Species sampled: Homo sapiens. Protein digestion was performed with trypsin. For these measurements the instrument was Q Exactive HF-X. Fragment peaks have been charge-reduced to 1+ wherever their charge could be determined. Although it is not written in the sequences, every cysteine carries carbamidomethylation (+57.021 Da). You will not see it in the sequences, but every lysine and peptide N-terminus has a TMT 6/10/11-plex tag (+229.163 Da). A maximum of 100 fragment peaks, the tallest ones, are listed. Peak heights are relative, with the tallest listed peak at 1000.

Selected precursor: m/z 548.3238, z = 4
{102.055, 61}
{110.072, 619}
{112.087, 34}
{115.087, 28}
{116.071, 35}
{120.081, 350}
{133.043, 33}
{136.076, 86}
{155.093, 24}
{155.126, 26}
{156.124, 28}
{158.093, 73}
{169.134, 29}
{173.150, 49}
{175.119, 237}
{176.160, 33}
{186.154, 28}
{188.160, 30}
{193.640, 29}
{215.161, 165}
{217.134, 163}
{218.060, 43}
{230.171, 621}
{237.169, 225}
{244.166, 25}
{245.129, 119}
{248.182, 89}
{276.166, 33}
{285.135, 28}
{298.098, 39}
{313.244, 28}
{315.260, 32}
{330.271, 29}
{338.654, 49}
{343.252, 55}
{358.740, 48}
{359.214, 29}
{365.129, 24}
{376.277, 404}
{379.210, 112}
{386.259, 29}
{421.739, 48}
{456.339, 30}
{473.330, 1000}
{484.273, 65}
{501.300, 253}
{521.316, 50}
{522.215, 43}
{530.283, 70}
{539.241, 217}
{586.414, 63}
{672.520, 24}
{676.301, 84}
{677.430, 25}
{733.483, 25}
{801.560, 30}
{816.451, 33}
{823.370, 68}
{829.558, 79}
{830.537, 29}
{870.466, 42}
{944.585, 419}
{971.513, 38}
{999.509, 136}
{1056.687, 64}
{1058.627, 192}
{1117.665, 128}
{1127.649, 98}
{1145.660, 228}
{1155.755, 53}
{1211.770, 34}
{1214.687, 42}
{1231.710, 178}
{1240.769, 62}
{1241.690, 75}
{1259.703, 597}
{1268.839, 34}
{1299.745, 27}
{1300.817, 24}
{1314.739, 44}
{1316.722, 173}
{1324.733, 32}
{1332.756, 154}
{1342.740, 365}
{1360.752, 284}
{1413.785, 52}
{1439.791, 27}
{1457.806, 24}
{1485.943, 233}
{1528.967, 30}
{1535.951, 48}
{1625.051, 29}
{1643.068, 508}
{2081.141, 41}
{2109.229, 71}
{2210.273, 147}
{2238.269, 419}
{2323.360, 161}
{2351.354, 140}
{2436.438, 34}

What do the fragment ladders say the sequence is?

Charge 4+ and m/z 548.3238 put the neutral mass of the precursor at 2189.266 Da.

y series (read from the C-terminus; start 19.018, water plus a proton):
y1 376.277: +357.259 = K(+229.16)
y2 473.330: +97.053 = P
y3 586.414: +113.084 = L/I
y4 733.483: +147.069 = F
y5 830.537: +97.054 = P
From the final y ion to the full peptide (MH+): 1359.74 = a gap, left open

b series (read from the N-terminus; start 1.007, a proton):
b1 359.214: +358.207 = E with the terminal +229.16
b3 829.558: +470.344 = a gap that could be K(+229.16) + L/I
b4 944.585: +115.027 = D
b5 1058.627: +114.042 = N
b6 1145.660: +87.033 = S
b7 1259.703: +114.043 = N
b8 1360.752: +101.049 = T
b9 1457.806: +97.054 = P

Combined: E<470.344>DNSNTPFLPK. These steps give only the mass of each gap. Leu and Ile weigh the same, so both are written L.

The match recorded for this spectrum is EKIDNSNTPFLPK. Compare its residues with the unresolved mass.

K[TMT6plex]I weighs 470.342, for the gap of 470.344.
Peptide mass: 2189.266 Da (calculated).

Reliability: 0.99
Identified fragments: 376.277 (y1); 473.330 (y2); 237.169 (y2++); 586.414 (y3); 733.483 (y4); 830.537 (y5); 359.214 (b1); 358.740 (b2++); 829.558 (b3); 944.585 (b4); 1058.627 (b5); 1145.660 (b6); 1259.703 (b7); 1360.752 (b8); 1457.806 (b9); 1127.649 (b6-H2O); 1241.690 (b7-H2O); 1342.740 (b8-H2O); 1439.791 (b9-H2O); 801.560 (a3); 1117.665 (a6); 1231.710 (a7); 1332.756 (a8); 102.055 (immonium E); 120.081 (immonium F); 230.171 (whole tag)